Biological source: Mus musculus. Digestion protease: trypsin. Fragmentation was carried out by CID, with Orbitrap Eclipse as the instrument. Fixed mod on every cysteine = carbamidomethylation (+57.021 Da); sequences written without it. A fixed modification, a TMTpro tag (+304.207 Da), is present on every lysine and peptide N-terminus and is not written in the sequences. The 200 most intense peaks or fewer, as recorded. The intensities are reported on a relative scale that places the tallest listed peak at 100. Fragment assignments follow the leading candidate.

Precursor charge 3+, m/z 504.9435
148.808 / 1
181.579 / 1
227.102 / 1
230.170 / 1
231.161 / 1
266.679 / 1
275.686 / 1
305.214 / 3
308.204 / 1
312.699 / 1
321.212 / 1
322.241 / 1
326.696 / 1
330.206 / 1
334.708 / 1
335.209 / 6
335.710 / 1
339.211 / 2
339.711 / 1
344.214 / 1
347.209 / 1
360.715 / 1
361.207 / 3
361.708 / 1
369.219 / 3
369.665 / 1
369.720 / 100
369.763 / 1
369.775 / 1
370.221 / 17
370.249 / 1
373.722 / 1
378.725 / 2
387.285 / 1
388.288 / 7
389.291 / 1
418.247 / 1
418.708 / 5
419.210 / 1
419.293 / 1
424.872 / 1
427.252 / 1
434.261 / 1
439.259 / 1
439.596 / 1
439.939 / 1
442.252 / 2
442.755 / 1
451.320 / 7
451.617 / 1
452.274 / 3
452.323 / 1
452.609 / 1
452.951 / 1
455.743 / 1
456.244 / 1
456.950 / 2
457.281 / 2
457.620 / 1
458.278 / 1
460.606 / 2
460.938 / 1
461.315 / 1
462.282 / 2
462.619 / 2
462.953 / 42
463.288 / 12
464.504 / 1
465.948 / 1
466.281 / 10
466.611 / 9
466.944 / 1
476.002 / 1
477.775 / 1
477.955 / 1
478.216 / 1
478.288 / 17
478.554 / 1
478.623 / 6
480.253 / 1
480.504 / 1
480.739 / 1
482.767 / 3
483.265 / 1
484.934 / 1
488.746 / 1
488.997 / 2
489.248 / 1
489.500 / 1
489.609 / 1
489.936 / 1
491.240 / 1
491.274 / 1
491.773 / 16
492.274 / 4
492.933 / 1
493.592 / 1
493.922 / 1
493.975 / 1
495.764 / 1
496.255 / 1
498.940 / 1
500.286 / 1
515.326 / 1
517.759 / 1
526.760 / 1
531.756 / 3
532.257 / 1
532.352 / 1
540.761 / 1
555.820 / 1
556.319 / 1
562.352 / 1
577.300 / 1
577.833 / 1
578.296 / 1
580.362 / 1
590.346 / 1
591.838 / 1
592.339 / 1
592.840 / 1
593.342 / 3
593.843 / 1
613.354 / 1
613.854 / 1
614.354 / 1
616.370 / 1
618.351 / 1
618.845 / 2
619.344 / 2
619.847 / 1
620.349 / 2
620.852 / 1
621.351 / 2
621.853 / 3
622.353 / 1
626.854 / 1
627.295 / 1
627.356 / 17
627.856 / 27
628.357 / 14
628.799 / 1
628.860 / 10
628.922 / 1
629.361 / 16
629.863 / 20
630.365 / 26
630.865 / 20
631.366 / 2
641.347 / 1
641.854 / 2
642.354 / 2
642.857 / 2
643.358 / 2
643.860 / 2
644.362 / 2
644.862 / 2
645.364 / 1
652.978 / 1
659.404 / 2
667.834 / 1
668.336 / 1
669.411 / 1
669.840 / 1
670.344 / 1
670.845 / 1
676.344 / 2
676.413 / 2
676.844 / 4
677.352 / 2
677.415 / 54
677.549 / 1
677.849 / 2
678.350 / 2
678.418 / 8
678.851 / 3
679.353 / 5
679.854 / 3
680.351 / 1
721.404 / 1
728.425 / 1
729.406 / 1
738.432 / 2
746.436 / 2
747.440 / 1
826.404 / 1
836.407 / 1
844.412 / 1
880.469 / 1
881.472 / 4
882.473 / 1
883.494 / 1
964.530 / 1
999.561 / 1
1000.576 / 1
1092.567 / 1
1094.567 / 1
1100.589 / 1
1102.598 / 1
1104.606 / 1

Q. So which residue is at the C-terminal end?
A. Lysine, i.e. K.

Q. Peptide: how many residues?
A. Peptide length = 7 residues.

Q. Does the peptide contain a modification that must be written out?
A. Yes. To be listed: phosphorylation on S4.

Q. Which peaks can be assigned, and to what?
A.
m/z 451.320: y1 +K
m/z 580.362: y2 +E
m/z 677.415: y3 +P
m/z 339.211: y3 2+
m/z 844.412: y4 +S(ph)
m/z 491.240: y5 2+ +H
m/z 526.760: y6 2+ +A
m/z 461.315: b1 +R
m/z 231.161: b1 2+
m/z 532.352: b2 +A
m/z 266.679: b2 2+
m/z 669.411: b3 +H
m/z 335.209: b3 2+
m/z 836.407: b4 +S(ph)
m/z 418.708: b4 2+
m/z 531.756: b6 2+ +PE
m/z 562.352: y2-H2O
m/z 659.404: y3-H2O
m/z 330.206: y3-H2O 2+
m/z 746.436: y4-H3PO4
m/z 826.404: y4-H2O
m/z 373.722: y4-H3PO4 2+
m/z 883.494: y5-H3PO4
m/z 442.252: y5-H3PO4 2+
m/z 477.775: y6-H3PO4 2+
m/z 517.759: y6-H2O 2+
m/z 515.326: b2-NH3
m/z 326.696: b3-NH3 2+
m/z 738.432: b4-H3PO4
m/z 369.720: b4-H3PO4 2+
m/z 418.247: b5-H3PO4 2+
m/z 964.530: b6-H3PO4
m/z 482.767: b6-H3PO4 2+
m/z 498.940: precursor-H2O 3+
m/z 227.102: internal PE
m/z 305.214: whole tag
m/z 335.710: b3 2+ 13C
m/z 339.711: y3 2+ 13C
m/z 370.221: b4-H3PO4 2+ 13C
m/z 419.210: b4 2+ 13C
m/z 442.755: y5-H3PO4 2+ 13C
m/z 452.323: y1 13C
m/z 483.265: b6-H3PO4 2+ 13C
m/z 532.257: b6 2+ 13C
m/z 747.440: y4-H3PO4 13C

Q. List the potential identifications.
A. RAHS(ph)PEK
Chance of being right: 0.95